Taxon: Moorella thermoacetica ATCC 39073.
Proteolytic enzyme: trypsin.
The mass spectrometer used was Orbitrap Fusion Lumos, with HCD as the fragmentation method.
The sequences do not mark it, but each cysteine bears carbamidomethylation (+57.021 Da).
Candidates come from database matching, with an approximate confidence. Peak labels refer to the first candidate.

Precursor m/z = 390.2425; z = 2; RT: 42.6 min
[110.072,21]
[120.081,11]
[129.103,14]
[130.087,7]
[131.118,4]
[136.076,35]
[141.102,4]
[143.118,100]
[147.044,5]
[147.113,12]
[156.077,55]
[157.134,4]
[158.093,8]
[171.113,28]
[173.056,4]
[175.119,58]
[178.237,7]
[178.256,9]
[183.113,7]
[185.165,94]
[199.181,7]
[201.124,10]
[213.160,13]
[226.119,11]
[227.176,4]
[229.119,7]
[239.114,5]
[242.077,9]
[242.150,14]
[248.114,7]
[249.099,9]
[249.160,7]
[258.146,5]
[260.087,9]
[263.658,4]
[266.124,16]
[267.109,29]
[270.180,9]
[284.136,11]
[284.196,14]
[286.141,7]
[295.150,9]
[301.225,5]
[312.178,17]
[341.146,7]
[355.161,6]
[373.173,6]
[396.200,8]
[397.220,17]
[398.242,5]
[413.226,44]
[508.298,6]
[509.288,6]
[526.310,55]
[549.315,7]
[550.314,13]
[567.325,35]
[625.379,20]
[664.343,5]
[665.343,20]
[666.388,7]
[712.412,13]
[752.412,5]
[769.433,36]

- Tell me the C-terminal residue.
  Histidine, i.e. H.

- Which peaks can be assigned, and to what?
  185.165 is a2, 156.077 is y1, 567.325 is y5, 267.109 is y2-NH3, 110.072 is H immonium, 397.220 is y3, 266.124 is y2-H2O, 284.196 is internal GIL, 213.160 is b2, 284.136 is y2, 270.180 is b3, 666.388 is y6

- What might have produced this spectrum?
  LVGILQH - 0.99

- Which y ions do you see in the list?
  y1, y2, y3, y5 and y6.

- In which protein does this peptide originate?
  Transcriptional regulator, GntR family (Moth_2274, Q2RG78), residues 127 to 133; the same sequence is also encoded elsewhere (other genes: 1).

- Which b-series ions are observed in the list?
  b2 and b3.

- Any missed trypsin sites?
  Count: 0.